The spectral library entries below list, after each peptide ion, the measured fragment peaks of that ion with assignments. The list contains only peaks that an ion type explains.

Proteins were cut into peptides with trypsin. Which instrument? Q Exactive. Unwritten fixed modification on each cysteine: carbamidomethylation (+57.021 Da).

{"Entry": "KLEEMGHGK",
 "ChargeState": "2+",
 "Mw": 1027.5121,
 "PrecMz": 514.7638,
 "Mz": [84.081, 129.102, 900.425, 787.342, 769.332, 1028.516, 204.135, 529.257, 110.072, 882.422, 341.194, 658.298, 101.108, 195.088, 398.216, 86.097, 147.113, 825.395, 640.289, 242.187, 186.124, 224.176],
 "ab": [100, 61, 52, 40, 26, 21, 15, 14, 13, 11, 9, 9, 9, 7, 7, 5, 4, 3, 3, 2, 2, 2],
 "ann": ["imm(K-NH3)", "y1-H2O", "y8", "y7", "y7-H2O", "parent", "y2", "y5", "imm(H)", "b8", "y3", "y6", "a1", "GH internal", "y4", "imm(L/I)", "y1", "b7", "y6-H2O", "b2", "y2-H2O", "b2-H2O"]}
Confidence in the match: near certain, 99%